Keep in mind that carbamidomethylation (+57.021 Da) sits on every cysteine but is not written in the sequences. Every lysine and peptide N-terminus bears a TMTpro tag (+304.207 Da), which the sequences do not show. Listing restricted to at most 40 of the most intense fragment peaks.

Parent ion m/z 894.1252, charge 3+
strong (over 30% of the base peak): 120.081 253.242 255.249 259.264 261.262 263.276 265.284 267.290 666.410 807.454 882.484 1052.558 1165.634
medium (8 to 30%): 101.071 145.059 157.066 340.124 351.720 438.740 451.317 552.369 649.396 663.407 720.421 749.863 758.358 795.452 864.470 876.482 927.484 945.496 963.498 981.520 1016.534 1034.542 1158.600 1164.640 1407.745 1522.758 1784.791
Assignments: 101.071 = immonium Q, 120.081 = immonium F, 451.317 = y1, 552.369 = y2, 649.396 = y3-NH3, 663.407 = b4, 666.410 = y3, 720.421 = b5, 749.863 = y10-NH3²⁺, 758.358 = y10²⁺, 795.452 = y4, 807.454 = b6, 864.470 = y5-H2O, 876.482 = b7-H2O, 882.484 = y5, 963.498 = b8-H2O, 981.520 = b8, 1034.542 = b9-H2O, 1052.558 = b9, 1158.600 = y7, 1165.634 = b10, 1407.745 = b12, 1522.758 = b13
Peptide matches:
#1 SLGTGSSSALQNDFESENTK, probability 0.99
PTMs: only the fixed ones | Formula: C100[13C]14H184N26[15N]4O43 | Precursor mass error: +2.0 ppm | Bond coverage: 13 of 19 | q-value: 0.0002

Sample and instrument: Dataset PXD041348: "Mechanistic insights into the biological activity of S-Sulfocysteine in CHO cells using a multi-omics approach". This sample is of Cricetulus griseus origin. Recorded for this sample: run type: fraction series; strain: CHO-K1 GS; material: cells; extract: tryptic peptides, high pH reversed-phase fraction; fraction: fraction 2. Peptides were produced with trypsin as the protease. Tandem mass spectra were obtained on timsTOF Pro.